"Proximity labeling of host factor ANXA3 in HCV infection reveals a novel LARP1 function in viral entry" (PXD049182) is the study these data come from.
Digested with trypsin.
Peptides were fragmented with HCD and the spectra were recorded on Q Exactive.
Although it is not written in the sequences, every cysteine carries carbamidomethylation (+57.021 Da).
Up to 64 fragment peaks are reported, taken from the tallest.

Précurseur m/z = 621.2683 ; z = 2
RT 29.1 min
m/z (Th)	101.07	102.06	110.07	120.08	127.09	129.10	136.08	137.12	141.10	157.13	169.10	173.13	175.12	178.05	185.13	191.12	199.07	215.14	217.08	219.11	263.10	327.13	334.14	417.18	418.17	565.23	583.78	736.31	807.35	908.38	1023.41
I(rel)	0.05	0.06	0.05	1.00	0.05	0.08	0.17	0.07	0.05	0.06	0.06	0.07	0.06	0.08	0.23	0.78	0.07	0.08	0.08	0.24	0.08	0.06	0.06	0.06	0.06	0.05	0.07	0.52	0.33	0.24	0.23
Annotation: 185.13: y1, 736.31: y6, 807.35: y7, 908.38: y8, 1023.41: y9, 219.11: b2, 334.14: b3, 417.18: b4-H2O, 191.12: a2, 199.07: internal DT-H2O, 217.08: internal DT, 263.10: internal FD, 120.08: F immonium, 136.08: Y immonium
ID: AFDTAGNGYCR[Label:13C(6)15N(4)] [0.99]
Modifications: a heavy SILAC label on R11; Formula: C45[13C]6H74N12[15N]4O18S; Theoretical neutral mass: 1240.5170 Da; Mass error: +4.0 ppm; Bonds covered: 5 of 10; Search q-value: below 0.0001; From protein: Fatty acid synthase (FASN, P49327)